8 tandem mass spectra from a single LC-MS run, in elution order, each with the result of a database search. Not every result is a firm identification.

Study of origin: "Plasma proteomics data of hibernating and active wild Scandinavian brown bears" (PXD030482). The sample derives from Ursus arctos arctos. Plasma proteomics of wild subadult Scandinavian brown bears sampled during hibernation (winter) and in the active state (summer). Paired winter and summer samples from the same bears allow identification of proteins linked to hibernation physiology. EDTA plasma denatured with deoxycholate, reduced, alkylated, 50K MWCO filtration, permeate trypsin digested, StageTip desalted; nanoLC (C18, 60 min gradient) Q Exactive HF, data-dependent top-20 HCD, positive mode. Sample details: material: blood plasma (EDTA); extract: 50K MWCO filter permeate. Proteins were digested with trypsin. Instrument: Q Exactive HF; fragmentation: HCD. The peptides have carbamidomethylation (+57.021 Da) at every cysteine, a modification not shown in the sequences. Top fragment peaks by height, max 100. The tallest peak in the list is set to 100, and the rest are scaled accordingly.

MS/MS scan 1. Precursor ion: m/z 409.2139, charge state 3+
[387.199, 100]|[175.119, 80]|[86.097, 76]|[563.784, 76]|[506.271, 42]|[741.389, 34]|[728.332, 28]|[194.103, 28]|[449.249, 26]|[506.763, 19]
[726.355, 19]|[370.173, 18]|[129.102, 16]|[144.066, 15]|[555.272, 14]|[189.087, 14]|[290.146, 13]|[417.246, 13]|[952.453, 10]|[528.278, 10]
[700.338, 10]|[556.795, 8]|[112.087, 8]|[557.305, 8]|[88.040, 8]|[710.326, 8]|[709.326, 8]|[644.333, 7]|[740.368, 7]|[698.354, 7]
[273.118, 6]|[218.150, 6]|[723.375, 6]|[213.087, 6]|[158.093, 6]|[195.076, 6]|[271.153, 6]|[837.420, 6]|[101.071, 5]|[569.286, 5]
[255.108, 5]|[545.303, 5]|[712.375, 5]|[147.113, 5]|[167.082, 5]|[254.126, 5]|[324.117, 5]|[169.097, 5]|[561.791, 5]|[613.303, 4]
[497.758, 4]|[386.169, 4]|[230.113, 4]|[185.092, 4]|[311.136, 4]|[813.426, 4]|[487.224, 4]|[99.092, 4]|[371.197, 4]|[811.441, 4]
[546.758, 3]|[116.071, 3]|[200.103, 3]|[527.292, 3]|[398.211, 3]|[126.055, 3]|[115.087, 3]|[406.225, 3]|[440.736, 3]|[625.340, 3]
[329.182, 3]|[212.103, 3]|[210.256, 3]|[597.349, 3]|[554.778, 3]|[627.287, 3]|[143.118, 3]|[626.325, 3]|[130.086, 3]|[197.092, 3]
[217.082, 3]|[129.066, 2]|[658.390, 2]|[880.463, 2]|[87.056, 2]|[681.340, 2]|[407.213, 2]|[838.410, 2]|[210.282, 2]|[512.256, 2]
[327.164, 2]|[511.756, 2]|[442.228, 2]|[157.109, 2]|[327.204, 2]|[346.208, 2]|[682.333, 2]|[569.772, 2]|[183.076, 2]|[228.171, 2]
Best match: VNN(+0.98)RPSGIPDR, probability 65%; else VN(+0.98)NRPSGIPDR, probability 35%
Explained peaks (best match): imm(L/I) (86.097), imm(N) (87.056), imm(D) (88.040), imm(R-NH3) (112.087), y1-H2O (157.109), y1-NH3 (158.093), int(PS-H2O) (167.082), y1 (175.119), int(PS) (185.092), y3(2+) (194.103), b2-NH3 (197.092), int(PD) (213.087), y2-NH3 (273.118), y2 (290.146), b3-H2O (311.136), y3-NH3 (370.173), y7(2+) (371.197), y3 (387.199), y8-NH3(2+) (440.736), y8(2+) (449.249), y9-H2O(2+) (497.758), y9(2+) (506.763), y10-H2O(2+) (554.778), y10-NH3(2+) (555.272), y5 (557.305), y10(2+) (563.784), y6-H2O (626.325), y6 (644.333), a7 (698.354), b7-NH3 (709.326), y7-H2O (723.375), b7 (726.355), y7 (741.389), y8-NH3 (880.463)

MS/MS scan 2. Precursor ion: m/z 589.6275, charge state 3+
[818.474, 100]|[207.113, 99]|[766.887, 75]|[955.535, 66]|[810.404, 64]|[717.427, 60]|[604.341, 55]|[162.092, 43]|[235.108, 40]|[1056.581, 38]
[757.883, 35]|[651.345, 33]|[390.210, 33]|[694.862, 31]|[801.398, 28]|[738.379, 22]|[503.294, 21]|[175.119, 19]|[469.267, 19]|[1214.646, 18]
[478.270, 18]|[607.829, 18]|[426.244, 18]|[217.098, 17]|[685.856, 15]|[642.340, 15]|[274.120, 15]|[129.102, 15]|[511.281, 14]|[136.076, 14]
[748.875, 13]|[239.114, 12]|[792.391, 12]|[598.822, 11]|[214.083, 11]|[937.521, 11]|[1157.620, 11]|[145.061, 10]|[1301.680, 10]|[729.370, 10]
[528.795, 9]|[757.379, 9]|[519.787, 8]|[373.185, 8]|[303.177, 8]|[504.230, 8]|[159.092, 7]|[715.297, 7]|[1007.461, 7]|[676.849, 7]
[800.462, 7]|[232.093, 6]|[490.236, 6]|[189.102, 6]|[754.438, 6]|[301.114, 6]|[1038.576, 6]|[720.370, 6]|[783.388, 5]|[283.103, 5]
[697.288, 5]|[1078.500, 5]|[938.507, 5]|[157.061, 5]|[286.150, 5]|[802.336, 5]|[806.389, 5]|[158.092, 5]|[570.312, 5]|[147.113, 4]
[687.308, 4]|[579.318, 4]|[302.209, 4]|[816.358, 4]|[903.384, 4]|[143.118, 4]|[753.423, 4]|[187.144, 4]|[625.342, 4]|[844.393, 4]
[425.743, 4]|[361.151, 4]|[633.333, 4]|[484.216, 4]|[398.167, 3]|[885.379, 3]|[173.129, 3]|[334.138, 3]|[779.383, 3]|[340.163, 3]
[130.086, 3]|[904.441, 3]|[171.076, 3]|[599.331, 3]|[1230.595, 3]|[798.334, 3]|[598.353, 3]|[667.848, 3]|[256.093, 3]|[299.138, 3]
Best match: FSGSSSGTTHTLTISGAR, probability 75%; else none of these, probability 25%
Explained peaks: int(SG) (145.061), y1-NH3 (158.092), y1 (175.119), a2 (207.113), int(SGS-H2O) (214.083), b2-H2O (217.098), int(SGS) (232.093), b2 (235.108), int(TH) (239.114), b3-H2O (274.120), y3-NH3 (286.150), y3 (303.177), int(TTH) (340.163), b4-H2O (361.151), y4-NH3 (373.185), y4 (390.210), y9-H2O(2+) (469.267), y9(2+) (478.270), y5 (503.294), y10-H2O(2+) (519.787), y10(2+) (528.795), y11-H2O(2+) (570.312), y11(2+) (579.318), y12-H2O(2+) (598.822), y6 (604.341), y12(2+) (607.829), y13-H2O(2+) (642.340), y13(2+) (651.345), y14-H2O(2+) (685.856), y14(2+) (694.862), y7 (717.427), y15-H2O(2+) (729.370), y15(2+) (738.379), y16-H2O(2+) (757.883), y16(2+) (766.887), y8-H2O (800.462), y17-H2O(2+) (801.398), y17(2+) (810.404), y8 (818.474), y9-H2O (937.521), y9-NH3 (938.507), y9 (955.535), y10-H2O (1038.576), y10 (1056.581), y11 (1157.620), y12 (1214.646), y13 (1301.680)

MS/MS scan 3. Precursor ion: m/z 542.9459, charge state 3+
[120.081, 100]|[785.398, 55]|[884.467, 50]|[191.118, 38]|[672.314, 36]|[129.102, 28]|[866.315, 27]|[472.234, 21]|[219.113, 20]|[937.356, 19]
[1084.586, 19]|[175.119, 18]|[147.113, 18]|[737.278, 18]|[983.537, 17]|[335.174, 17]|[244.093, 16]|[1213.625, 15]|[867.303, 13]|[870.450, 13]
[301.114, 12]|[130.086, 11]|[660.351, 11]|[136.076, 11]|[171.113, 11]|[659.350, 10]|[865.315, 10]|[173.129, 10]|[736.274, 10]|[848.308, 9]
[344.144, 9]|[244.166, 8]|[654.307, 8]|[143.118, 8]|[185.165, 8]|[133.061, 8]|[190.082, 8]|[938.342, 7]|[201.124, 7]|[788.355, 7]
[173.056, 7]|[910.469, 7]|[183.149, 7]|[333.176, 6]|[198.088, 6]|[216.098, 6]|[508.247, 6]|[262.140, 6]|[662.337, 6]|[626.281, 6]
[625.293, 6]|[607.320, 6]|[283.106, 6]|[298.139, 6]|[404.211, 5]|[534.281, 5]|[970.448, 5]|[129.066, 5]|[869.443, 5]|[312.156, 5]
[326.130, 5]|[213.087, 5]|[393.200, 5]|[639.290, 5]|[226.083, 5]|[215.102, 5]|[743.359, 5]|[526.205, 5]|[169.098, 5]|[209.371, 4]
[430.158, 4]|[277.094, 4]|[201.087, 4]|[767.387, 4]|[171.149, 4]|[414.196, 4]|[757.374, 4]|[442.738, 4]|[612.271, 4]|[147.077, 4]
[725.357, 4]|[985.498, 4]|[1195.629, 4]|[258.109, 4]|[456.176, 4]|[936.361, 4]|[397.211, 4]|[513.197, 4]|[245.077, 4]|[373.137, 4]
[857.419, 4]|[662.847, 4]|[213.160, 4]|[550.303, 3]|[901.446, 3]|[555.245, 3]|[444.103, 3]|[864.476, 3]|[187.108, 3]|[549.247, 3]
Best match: LGN(+0.98)QETVVLEAHGMK, probability 85%; else LGNQ(+0.98)ETVVLEAHGMK, probability 10%
Explained peaks (best match): y1-H2O (129.102), y1-NH3 (130.086), a2 (143.118), y1 (147.113), b2 (171.113), int(GN(+0.98)Q) (301.114), int(HGM) (326.130), y3 (335.174), int(N(+0.98)QE) (373.137), y7(2+) (393.200), b4 (414.196), int(GN(+0.98)QE) (430.158), y8(2+) (442.738), y4 (472.234), y10-NH3(2+) (534.281), y11(2+) (607.320), b6-H2O (626.281), y6-H2O (654.307), y12-H2O(2+) (662.337), y6 (672.314), b7 (743.359), y14(2+) (757.374), y7-H2O (767.387), y7 (785.398), y8 (884.467), y9 (983.537), y10 (1084.586), y11 (1213.625)

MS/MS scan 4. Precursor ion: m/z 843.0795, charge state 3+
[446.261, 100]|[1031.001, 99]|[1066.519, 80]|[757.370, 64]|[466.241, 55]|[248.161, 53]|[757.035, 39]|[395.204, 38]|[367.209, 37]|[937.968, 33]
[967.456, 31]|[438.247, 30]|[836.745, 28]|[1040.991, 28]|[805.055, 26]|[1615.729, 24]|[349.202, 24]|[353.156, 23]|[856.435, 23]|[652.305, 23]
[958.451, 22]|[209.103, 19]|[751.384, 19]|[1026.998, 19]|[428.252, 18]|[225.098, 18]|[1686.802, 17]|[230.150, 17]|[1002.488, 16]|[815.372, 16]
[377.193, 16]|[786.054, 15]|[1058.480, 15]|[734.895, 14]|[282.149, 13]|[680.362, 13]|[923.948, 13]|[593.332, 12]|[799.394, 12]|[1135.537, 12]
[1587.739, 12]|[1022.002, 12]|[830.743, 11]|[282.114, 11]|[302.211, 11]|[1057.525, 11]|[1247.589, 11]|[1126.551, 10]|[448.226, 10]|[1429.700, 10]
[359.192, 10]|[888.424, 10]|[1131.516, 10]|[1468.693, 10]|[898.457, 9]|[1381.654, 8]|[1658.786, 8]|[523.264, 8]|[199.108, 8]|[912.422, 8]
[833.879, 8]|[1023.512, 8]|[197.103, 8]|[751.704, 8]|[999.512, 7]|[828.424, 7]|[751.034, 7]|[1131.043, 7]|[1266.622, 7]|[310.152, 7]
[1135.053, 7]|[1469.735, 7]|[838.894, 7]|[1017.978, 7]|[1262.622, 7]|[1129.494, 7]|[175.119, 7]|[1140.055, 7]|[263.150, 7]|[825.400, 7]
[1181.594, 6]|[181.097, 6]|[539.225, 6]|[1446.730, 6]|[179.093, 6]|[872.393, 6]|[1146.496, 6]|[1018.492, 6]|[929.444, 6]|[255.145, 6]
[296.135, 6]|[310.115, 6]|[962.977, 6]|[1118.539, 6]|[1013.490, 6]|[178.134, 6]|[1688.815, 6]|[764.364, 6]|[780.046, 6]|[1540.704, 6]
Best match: IGSHAGEYGGEALERTFASFPTTK selected as M+1, probability 99%
Explained peaks: int(PT-H2O) (181.097), int(SH-CO) (197.103), int(PT) (199.108), int(HA) (209.103), int(SH) (225.098), a3 (230.150), y2 (248.161), int(SHA) (296.135), int(GSHA) (353.156), a4 (367.209), b4-H2O (377.193), b4 (395.204), y4-H2O (428.252), a5 (438.247), y4 (446.261), b5-H2O (448.226), b5 (466.241), b6 (523.264), y5 (593.332), b7 (652.305), y6 (680.362), y13(2+) (734.895), y21(3+) (757.035), y21(3+) M+1 (757.370), b15(2+) (764.364), y23(3+) (805.055), b8 (815.372), parent-H2O(3+) (836.745), y16(2+) (856.435), b9 (872.393), b17(2+) (888.424), b18(2+) (923.948), y17(2+) (937.968), b19-H2O(2+) (958.451), b19(2+) (967.456), y9 (999.512), y18(2+) (1002.488), y19-H2O(2+) (1022.002), y19(2+) (1031.001), b20(2+) (1040.991), y20-H2O(2+) (1057.525), y20(2+) (1066.519), b12 (1129.494), b22-H2O(2+) (1131.043), b22-NH3(2+) (1131.516), y21(2+) (1135.053), b22(2+) (1140.055)

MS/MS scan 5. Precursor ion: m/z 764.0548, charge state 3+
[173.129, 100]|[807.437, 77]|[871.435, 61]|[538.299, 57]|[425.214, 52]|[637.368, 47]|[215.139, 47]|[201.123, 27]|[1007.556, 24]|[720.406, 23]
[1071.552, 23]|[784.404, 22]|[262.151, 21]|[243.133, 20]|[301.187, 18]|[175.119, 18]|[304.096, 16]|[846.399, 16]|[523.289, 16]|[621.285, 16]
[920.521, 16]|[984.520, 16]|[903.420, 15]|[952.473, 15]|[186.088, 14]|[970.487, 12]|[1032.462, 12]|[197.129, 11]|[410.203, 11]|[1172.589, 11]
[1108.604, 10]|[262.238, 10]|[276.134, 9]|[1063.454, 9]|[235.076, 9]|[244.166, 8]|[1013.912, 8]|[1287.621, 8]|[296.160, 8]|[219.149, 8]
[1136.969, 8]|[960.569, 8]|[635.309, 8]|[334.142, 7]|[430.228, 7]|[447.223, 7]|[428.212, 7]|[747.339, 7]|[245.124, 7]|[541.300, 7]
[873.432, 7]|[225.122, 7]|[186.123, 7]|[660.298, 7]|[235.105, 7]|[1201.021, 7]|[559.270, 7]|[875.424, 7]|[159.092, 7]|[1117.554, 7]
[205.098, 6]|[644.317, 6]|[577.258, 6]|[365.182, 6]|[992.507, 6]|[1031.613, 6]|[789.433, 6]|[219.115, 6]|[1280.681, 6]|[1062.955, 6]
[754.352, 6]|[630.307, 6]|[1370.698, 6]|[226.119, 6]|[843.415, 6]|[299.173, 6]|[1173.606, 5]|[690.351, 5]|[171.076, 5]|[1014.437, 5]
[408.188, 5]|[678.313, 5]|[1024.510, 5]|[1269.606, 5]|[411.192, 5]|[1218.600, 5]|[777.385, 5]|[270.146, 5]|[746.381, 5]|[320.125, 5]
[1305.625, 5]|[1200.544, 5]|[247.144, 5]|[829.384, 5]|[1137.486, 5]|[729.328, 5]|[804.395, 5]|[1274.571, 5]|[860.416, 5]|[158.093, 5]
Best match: ELANLGKEDFTSLSM(+15.99)VLYSR selected as M+1, probability 99%
Explained peaks: y1-NH3 (158.093), int(SL-CO) (173.129), y1 (175.119), int(AN) (186.088), int(GK) (186.123), int(SL) (201.123), a2 (215.139), b2-H2O (225.122), int(SM(+15.99)) (235.076), b2 (243.133), y2-NH3 (245.124), y2 (262.151), b3-H2O (296.160), int(LAN) (299.173), int(SM(+15.99)V) (334.142), y3-NH3 (408.188), b4-H2O (410.203), b4-NH3 (411.192), y3 (425.214), b4 (428.212), b5-H2O (523.289), y4 (538.299), b5 (541.300), y5 (637.368), b12-H2O(2+) (644.317), y6-CH4SO (720.406), y6 (784.404), y7-CH4SO (807.437), y7 (871.435), y8-CH4SO (920.521), b9-H2O (952.473), b9 (970.487), y8 (984.520), y9-CH4SO (1007.556), y9 (1071.552), y10-CH4SO (1108.604), b10 (1117.554), y10 (1172.589), b11 (1218.600), b12-H2O (1287.621), b12 (1305.625), y12-CH4SO (1370.698)

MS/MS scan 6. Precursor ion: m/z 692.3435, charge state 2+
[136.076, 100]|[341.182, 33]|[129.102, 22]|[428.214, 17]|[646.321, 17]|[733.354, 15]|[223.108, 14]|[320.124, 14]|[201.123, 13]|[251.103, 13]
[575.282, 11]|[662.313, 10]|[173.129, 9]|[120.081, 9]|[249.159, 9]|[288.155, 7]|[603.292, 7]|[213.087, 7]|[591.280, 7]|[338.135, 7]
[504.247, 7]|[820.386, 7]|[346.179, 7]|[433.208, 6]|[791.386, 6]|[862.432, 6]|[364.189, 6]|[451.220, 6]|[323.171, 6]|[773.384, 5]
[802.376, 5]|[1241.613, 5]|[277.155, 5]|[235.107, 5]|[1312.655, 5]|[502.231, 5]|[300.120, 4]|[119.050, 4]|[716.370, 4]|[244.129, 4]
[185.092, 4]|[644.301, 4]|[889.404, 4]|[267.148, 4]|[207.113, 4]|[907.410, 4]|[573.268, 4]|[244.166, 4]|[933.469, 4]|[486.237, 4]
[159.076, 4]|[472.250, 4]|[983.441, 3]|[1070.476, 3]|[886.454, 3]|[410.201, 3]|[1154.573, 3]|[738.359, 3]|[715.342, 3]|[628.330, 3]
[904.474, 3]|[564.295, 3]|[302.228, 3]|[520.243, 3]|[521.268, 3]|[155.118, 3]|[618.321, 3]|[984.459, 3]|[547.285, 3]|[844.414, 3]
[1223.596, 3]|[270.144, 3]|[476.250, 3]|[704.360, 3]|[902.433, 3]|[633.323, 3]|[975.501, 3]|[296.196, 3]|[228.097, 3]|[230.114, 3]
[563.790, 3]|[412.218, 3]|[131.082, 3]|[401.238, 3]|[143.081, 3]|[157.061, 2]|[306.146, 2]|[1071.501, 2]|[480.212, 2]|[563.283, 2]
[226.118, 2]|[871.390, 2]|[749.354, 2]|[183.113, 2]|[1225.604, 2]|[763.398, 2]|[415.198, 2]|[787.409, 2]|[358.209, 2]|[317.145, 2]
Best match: none found

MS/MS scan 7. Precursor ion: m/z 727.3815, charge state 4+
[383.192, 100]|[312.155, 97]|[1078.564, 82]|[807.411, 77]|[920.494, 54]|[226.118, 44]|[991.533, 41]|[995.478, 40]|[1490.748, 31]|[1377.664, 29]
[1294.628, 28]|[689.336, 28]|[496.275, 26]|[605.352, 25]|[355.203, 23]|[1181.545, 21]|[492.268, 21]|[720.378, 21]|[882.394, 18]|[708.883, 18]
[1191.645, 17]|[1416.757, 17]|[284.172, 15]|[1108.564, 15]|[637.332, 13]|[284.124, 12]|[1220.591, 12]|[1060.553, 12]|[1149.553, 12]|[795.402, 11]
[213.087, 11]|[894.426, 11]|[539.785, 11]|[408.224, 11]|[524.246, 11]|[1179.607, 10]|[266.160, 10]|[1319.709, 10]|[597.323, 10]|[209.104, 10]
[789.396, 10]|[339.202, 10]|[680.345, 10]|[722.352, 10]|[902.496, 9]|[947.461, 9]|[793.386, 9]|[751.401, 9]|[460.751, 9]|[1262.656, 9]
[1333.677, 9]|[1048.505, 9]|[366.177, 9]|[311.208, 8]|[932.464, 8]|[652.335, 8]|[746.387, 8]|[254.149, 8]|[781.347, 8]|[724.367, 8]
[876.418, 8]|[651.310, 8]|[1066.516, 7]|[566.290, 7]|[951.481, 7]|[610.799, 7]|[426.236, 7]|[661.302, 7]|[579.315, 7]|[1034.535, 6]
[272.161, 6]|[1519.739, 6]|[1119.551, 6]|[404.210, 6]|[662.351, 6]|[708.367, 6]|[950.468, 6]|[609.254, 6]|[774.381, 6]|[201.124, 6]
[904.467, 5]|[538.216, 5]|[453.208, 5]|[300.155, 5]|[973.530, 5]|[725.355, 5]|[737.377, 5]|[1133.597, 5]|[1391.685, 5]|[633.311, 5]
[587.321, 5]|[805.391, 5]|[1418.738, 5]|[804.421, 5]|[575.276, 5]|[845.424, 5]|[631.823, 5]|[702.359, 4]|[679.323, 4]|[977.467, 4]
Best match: (+26.02)-VADALTTAAGHLDDLPGALSALSDLHAHK, probability 85%; else none of these, probability 15%
Explained peaks: int(LS) (201.124), int(HA) (209.104), int(PGA) (226.118), int(ALS-H2O) (254.149), y2-H2O (266.160), int(ALS) (272.161), y2 (284.172), int(DAL) (300.155), b3 (312.155), int(LPGA) (339.202), int(HLD) (366.177), b4 (383.192), y7(2+) (404.210), int(PGALS) (426.236), int(SDLH) (453.208), y8(2+) (460.751), y4 (492.268), b5 (496.275), y10(2+) (539.785), b6-H2O (579.315), y11-H2O(2+) (587.321), b6 (597.323), y5 (605.352), b13(2+) (631.823), b14(2+) (689.336), y14(2+) (708.883), y6 (720.378), b8-H2O (751.401), y7-H2O (789.396), y24(3+) (804.421), y7 (807.411), y8 (920.494), y9-H2O (973.530), y9 (991.533), b11 (1034.535), y10-H2O (1060.553), y10 (1078.564), y11 (1191.645), y13 (1319.709), b14 (1377.664), y14 (1416.757), b15 (1490.748)

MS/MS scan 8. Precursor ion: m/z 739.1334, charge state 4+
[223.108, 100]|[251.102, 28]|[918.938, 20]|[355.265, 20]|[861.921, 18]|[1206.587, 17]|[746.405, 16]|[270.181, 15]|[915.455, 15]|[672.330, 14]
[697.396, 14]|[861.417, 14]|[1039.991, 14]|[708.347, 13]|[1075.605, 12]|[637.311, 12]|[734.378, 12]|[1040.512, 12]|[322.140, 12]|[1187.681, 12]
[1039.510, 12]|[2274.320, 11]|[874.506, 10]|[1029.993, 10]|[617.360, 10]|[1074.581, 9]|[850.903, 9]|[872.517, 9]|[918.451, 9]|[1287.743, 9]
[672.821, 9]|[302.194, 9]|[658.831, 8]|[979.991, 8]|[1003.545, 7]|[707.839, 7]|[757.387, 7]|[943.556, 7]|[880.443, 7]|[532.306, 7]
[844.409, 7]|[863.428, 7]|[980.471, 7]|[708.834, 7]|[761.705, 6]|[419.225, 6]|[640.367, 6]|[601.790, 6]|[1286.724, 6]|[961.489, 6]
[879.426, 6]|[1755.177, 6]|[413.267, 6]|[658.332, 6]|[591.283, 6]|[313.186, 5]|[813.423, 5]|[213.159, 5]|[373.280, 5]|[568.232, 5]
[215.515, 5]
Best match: SYAAGIQAHGGTDIN(+0.98)HAVLMAVQLLNSAK selected as M+2, probability 70%; else SYAAGIQ(+0.98)AHGGTDINHAVLMAVQLLNSAK selected as M+2, probability 20%; else none of these, probability 10%
Explained peaks (best match): a2 (223.108), b2 (251.102), int(IQA) (313.186), b3 (322.140), y4 (419.225), y5 (532.306), parent-NH3(4+) (734.378), y8 (872.517), y9 (943.556), b21(2+) (1040.512), y11 (1187.681)